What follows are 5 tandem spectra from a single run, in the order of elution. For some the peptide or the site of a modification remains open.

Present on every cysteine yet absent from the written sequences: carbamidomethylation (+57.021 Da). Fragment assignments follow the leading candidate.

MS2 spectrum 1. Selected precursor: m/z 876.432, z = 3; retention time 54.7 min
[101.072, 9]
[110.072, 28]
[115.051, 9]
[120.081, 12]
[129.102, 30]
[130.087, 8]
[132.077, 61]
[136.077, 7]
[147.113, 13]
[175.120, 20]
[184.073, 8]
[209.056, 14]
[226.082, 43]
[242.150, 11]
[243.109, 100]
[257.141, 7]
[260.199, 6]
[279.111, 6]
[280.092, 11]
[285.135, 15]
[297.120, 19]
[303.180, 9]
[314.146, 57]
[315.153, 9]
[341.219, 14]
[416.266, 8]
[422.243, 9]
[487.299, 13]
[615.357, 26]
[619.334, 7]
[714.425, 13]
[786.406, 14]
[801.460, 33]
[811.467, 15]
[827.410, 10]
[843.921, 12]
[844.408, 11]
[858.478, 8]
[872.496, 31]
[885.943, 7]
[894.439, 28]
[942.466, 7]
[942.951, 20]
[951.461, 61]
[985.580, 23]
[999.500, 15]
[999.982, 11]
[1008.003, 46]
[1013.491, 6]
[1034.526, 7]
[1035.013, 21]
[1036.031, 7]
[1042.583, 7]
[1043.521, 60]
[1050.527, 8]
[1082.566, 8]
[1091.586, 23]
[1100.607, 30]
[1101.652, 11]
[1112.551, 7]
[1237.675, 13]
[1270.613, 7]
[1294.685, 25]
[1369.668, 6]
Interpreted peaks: {"243.109": "internal-NQ", "951.461": "y(17)²⁺", "1043.521": "y(19)²⁺", "314.146": "internal-NQA", "1008.003": "y(18)²⁺", "801.460": "y(7)", "872.496": "y(8)", "1100.607": "y(10)", "110.072": "imm H", "894.439": "y(16)²⁺", "615.357": "y(5)", "1294.685": "y(12)", "985.580": "y(9)", "1035.013": "y(19)-NH3²⁺", "175.120": "y(1)", "942.951": "y(17)-NH3²⁺", "999.500": "y(18)-NH3²⁺", "786.406": "y(14)²⁺", "714.425": "y(6)", "487.299": "y(4)", "1237.675": "y(11)", "843.921": "y(15)²⁺", "242.150": "internal-LQ", "101.072": "imm Q", "303.180": "y(2)", "416.266": "y(3)", "1034.526": "y(19)-H2O²⁺", "942.466": "y(17)-H2O²⁺", "136.077": "imm Y", "619.334": "y(11)²⁺"}
What it could be:
1. (ac)-EKNQALNTDNYGHDLASVQALQR | 70%
2. EK(ac)NQALNTDNYGHDLASVQALQR | 30%
The fragments leave the site open.
Taxon: Homo sapiens

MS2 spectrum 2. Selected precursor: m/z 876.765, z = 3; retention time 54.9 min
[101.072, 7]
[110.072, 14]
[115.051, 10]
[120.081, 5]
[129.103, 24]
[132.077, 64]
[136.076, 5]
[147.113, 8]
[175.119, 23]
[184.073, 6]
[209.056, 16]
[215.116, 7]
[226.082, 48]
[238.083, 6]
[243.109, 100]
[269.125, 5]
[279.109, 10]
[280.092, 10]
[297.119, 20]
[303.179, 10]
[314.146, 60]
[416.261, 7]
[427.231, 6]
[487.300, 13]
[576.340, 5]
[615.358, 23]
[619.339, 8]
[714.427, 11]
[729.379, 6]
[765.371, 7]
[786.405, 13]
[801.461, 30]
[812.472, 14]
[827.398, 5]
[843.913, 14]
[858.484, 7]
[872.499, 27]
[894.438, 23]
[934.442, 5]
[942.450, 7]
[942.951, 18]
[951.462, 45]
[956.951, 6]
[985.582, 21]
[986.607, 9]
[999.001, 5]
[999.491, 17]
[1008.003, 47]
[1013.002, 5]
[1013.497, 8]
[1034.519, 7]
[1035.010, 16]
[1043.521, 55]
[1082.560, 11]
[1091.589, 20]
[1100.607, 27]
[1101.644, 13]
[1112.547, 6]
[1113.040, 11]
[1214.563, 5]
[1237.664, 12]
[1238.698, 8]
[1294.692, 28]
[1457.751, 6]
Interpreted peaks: {"243.109": "internal-NQ", "314.146": "internal-NQA", "1043.521": "y(19)²⁺", "1008.003": "y(18)²⁺", "951.462": "y(17)²⁺", "801.461": "y(7)", "1294.692": "y(12)", "872.499": "y(8)", "1100.607": "y(10)", "175.119": "y(1)", "894.438": "y(16)²⁺", "615.358": "y(5)", "985.582": "y(9)", "942.951": "y(17)-NH3²⁺", "999.491": "y(18)-NH3²⁺", "1035.010": "y(19)-NH3²⁺", "110.072": "imm H", "843.913": "y(15)²⁺", "487.300": "y(4)", "786.405": "y(14)²⁺", "1237.664": "y(11)", "714.427": "y(6)", "303.179": "y(2)", "619.339": "y(11)²⁺", "1034.519": "y(19)-H2O²⁺", "101.072": "imm Q", "215.116": "internal-NQ-CO", "416.261": "y(3)", "427.231": "internal-NQAL", "1457.751": "y(13)", "729.379": "y(13)²⁺", "999.001": "y(18)-H2O²⁺", "136.076": "imm Y"}
What it could be:
1. (carb)-EKNQALNTDNYGHDLASVQALQR | 95%
Formula: C109H174N36O40
Calculated monoisotopic mass: 2627.2688 Da
Bonds covered: 19 of 22
Taxon: Homo sapiens
Order taken from the database: E1-Q4

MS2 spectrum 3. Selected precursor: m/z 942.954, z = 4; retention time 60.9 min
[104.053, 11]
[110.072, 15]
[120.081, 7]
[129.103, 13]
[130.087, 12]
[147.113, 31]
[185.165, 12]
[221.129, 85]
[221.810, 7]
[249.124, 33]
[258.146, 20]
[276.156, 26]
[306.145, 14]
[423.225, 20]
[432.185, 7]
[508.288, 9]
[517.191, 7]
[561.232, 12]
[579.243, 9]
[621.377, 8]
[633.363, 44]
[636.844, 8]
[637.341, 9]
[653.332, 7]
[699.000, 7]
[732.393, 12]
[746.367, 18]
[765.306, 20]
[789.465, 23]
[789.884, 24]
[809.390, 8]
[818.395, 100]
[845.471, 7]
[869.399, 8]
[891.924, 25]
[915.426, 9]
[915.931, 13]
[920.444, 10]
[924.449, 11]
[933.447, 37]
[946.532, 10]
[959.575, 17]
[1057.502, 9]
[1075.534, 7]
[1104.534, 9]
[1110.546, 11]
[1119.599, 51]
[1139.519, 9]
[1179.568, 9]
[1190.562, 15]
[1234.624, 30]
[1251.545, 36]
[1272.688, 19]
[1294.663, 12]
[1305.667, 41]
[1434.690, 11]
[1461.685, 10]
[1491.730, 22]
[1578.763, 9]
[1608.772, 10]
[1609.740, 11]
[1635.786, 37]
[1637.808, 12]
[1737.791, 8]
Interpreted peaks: {"818.395": "y(15)²⁺", "1119.599": "y(9)", "633.363": "y(5)", "1305.667": "y(11)", "933.447": "y(17)-H2O²⁺", "1635.786": "y(15)", "249.124": "b(5)-H2O²⁺", "147.113": "y(1)", "1234.624": "y(10)", "276.156": "y(2)", "891.924": "y(16)²⁺", "789.884": "y(14)²⁺", "789.465": "y(6)", "1491.730": "y(13)", "423.225": "y(3)", "258.146": "y(2)-H2O", "746.367": "y(13)²⁺", "959.575": "y(8)", "306.145": "internal-TFG", "129.103": "y(1)-H2O", "130.087": "y(1)-NH3", "1139.519": "b(20)²⁺", "1578.763": "y(14)", "809.390": "y(15)-H2O²⁺", "653.332": "y(11)²⁺", "120.081": "imm F"}
What it could be:
1. EGRTATSEYQTFFNPRTFGSGEADCGLRPLFEK | 90%
Formula: C165H246N46O54S
Calculated monoisotopic mass: 3767.7638 Da
Bonds covered: 13 of 32
Taxon: Homo sapiens
Order taken from the database: E1-T17, G21-E22, G26-L27, P29-L30

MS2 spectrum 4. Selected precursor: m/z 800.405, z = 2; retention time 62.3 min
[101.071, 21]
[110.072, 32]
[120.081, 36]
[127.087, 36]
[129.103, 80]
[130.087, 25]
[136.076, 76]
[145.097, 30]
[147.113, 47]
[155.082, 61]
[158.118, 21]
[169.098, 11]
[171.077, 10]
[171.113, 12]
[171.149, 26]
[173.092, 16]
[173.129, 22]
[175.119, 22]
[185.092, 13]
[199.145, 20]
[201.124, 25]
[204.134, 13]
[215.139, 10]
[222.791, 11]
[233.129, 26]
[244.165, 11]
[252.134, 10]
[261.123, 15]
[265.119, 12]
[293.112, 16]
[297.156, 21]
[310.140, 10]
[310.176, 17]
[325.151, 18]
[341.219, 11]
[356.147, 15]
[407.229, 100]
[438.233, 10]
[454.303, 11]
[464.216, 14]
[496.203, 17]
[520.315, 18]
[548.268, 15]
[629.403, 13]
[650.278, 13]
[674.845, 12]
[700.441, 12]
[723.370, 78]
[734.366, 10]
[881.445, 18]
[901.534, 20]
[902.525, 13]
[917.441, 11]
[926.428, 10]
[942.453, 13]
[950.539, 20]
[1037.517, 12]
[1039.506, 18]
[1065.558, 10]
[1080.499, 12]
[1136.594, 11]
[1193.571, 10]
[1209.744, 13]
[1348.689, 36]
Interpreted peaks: {"407.229": "y(3)", "129.103": "y(1)-H2O", "723.370": "y(13)²⁺", "136.076": "imm Y", "155.082": "b(2)", "147.113": "y(1)", "127.087": "a(2)", "1348.689": "y(12)", "233.129": "internal-PY-CO", "130.087": "y(1)-NH3", "950.539": "y(8)", "520.315": "y(4)", "496.203": "internal-PPDAD", "310.176": "y(2)", "261.123": "internal-PY", "464.216": "b(5)", "650.278": "b(7)", "674.845": "y(12)²⁺", "1080.499": "b(11)", "1136.594": "y(10)", "917.441": "b(10)", "310.140": "internal-PPD", "1193.571": "b(12)", "1065.558": "y(9)", "252.134": "b(3)"}
What it could be:
1. PGPPDADGPLYLPYK | 99%
Formula: C76H110N16O22
Calculated monoisotopic mass: 1598.7981 Da
Bonds covered: 10 of 14
Taxon: Homo sapiens
Order taken from the database: P1-G2, P4-D5, G8-L10

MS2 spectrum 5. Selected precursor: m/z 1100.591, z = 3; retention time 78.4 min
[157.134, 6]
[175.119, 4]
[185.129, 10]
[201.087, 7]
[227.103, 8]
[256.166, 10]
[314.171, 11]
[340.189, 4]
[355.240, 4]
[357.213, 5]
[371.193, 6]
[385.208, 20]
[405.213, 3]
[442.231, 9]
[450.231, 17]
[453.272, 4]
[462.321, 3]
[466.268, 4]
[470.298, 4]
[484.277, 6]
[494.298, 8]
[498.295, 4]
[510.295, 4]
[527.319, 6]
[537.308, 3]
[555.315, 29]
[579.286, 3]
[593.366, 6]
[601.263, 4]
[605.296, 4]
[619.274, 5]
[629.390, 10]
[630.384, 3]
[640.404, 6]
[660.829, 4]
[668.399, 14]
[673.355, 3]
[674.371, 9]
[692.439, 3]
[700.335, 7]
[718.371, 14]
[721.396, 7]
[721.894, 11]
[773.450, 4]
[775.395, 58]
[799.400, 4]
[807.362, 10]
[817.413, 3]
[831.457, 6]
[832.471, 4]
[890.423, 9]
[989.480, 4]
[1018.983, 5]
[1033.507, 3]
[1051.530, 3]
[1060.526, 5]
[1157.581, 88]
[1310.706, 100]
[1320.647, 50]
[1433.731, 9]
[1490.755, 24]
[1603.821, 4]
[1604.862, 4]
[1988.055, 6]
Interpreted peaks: {"1157.581": "y(11)", "775.395": "y(7)", "1320.647": "y(12)", "1490.755": "y(14)", "385.208": "internal-AIAE", "450.231": "y(4)", "314.171": "internal-IAE", "256.166": "internal-AIA", "890.423": "y(8)", "1433.731": "y(13)", "1988.055": "y(19)", "371.193": "internal-AELG", "1060.526": "y(10)", "1603.821": "y(15)", "175.119": "y(1)", "989.480": "y(9)", "660.829": "y(12)²⁺", "579.286": "y(11)²⁺"}
What it could be:
1. FAHLDATTVLSRAIAELGIYPAVDPLDSTSR | 90%
Formula: C147H235N39O47
Calculated monoisotopic mass: 3298.7198 Da
Bonds covered: 12 of 30
Taxon: Homo sapiens
Order taken from the database: F1-R12, A13-E16, P25-D27, S28-S30

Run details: Taxonomy: Homo sapiens. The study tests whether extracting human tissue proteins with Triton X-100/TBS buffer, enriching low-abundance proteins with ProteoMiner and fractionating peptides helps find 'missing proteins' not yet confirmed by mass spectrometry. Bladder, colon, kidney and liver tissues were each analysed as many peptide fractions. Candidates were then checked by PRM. Triton X-100/TBS protein extraction, ProteoMiner low-abundance protein enrichment, tryptic digestion, peptide fractionation; LC-MS/MS on Q Exactive HF with PRM verification. Experimental condition: material: liver tissue; method: LC-MS/MS, Q Exactive HF. Which fragmentation method? HCD.